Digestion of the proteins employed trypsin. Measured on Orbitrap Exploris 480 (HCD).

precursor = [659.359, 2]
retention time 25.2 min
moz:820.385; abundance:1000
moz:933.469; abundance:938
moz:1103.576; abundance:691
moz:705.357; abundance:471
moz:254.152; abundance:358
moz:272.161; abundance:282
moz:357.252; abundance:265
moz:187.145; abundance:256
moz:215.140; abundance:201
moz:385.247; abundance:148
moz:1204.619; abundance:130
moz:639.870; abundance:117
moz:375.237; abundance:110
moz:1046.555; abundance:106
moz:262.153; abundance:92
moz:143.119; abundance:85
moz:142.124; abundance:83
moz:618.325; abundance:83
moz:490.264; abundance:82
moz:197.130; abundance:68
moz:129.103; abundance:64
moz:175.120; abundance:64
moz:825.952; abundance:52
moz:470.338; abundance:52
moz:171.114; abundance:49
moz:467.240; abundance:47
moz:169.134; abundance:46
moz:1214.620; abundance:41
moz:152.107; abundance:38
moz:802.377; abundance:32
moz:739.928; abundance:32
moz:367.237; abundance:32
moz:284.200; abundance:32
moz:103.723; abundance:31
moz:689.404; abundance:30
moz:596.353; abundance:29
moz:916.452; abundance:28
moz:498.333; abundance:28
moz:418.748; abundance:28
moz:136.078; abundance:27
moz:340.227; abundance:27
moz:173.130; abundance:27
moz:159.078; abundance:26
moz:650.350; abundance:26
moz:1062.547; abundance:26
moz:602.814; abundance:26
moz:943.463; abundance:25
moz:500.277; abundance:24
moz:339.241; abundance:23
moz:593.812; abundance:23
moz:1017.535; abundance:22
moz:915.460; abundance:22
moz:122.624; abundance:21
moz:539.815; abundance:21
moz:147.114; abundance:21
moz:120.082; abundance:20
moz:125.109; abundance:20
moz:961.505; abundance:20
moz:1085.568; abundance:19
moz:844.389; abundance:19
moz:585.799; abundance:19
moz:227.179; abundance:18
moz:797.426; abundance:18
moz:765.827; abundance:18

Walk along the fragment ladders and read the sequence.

Precursor m/z 659.359 at 2+ works out to 1316.703 Da neutral mass.

y ladder, read from the C-terminal end, beginning with water plus a proton (19.018):
y1 175.120: +156.102 = R
y2 262.153: +87.033 = S
y3 375.237: +113.084 = L/I
y4 490.264: +115.027 = D
y5 618.325: +128.061 = Q
y6 705.357: +87.032 = S
y7 820.385: +115.028 = D
y8 933.469: +113.084 = L/I
y9 1046.555: +113.086 = L/I
y10 1103.576: +57.021 = G
y11 1204.619: +101.043 = T
Beyond the last y ion, up to the whole peptide (MH+): 113.09 = L/I

From a start of one proton (1.007), the b ions read from the N-terminal end:
b2 215.140: +214.133 = a mass that would fit L/I + T
b3 272.161: +57.021 = G
b4 385.247: +113.086 = L/I
b5 498.333: +113.086 = L/I

The matched peptide reads LTGLLDSQDISR and has a calculated mass of 1316.694 Da. Note that the steps do not separate L from I.

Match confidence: 0.99
Matched peaks: 820.385 [y7]; 933.469 [y8]; 1103.576 [y10]; 705.357 [y6]; 254.152 [b3-H2O]; 272.161 [b3]; 357.252 [a4]; 187.145 [a2]; 215.140 [b2]; 385.247 [b4]; 1204.619 [y11]; 375.237 [y3]; 1046.555 [y9]; 262.153 [y2]; 143.119 [GL-CO internal]; 618.325 [y5]; 490.264 [y4]; 197.130 [b2-H2O]; 175.120 [y1]; 470.338 [a5]; 171.114 [GL internal]; 467.240 [y8²⁺]; 802.377 [y7-H2O]; 367.237 [b4-H2O]; 284.200 [GLL internal]; 498.333 [b5]; 159.078 [TG internal]; 650.350 [precursor-H2O²⁺]; 602.814 [y11²⁺]; 593.812 [y11-H2O²⁺]; 915.460 [y8-H2O]; 1085.568 [y10-H2O]; 227.179 [LL internal]